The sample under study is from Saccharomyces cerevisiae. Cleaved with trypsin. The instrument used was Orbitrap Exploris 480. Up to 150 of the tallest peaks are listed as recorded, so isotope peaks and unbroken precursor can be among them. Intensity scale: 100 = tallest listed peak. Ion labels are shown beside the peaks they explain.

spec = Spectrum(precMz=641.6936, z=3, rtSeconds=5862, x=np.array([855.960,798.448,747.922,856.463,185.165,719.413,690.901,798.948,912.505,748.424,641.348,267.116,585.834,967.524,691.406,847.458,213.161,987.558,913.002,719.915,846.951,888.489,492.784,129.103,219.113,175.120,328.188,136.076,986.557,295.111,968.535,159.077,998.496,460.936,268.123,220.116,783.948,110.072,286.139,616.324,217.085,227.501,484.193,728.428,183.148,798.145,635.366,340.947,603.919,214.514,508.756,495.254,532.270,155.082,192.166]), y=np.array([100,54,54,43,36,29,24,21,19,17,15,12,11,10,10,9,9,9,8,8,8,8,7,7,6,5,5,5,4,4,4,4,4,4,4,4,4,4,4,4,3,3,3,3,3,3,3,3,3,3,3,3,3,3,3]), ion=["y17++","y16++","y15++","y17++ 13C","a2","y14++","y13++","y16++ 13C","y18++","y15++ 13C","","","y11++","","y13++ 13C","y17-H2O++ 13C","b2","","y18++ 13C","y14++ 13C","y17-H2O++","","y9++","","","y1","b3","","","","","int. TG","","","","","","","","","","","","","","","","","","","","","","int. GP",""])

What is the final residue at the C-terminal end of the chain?
Arginine (R).

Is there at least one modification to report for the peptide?
The answer is no.

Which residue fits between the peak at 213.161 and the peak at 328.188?
Observed 115.027, residue mass 115.027, matched to aspartate (D).

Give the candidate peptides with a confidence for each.
1. VLDTGGPISVPVGRETLGR: 99%

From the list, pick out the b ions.
b2 and b3.

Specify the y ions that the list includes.
y1, y9, y11, y13, y14, y15, y16, y17 and y18.